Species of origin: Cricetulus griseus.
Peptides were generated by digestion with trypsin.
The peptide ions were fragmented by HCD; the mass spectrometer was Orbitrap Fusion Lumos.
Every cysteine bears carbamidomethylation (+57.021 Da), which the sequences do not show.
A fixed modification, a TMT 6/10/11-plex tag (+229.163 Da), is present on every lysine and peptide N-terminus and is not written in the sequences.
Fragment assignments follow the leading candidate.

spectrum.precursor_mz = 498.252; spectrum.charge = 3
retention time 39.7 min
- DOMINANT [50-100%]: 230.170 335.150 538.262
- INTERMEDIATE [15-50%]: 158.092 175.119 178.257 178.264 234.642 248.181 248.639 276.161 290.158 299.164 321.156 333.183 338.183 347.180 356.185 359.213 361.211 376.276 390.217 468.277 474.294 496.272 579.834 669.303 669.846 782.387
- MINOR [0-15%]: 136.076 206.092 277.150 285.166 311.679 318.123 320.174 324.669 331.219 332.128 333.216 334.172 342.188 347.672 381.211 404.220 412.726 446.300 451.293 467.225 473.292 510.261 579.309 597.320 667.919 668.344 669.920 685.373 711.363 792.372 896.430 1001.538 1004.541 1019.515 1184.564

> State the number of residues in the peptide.
Residues: 10.

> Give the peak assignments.
175.119: y(1) | 338.183: y(2) | 467.225: y(3) | 538.262: y(4) | 669.303: y(5) | 782.387: y(6) | 896.430: y(7) | 359.213: b(1) | 496.272: b(2) | 248.639: b(2) 2+ | 597.320: b(3) | 299.164: b(3) 2+ | 711.363: b(4) | 356.185: b(4) 2+ | 412.726: b(5) 2+ | 158.092: y(1)-NH3 | 320.174: y(2)-H2O | 321.156: y(2)-NH3 | 579.309: b(3)-H2O | 290.158: b(3)-H2O 2+ | 347.180: b(4)-H2O 2+ | 347.672: b(4)-NH3 2+ | 331.219: a(1) | 468.277: a(2) | 332.128: internal MAE | 136.076: imm. Y | 230.170: cleaved tag

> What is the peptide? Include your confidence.
EHTNLMAEYR
Conf.: 0.99

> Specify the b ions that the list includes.
b1, b2, b3, b4 and b5.

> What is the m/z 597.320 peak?
mz=597.320; ion=b(3); description=the first 3 residues (EHT), charge 1+

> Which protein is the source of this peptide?
Histone-lysine N-methyltransferase 2C (Kmt2d, A0A9J7JA16), residues 3586 to 3595; it is shared, with other genes numbering 1.

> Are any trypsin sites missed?
Zero.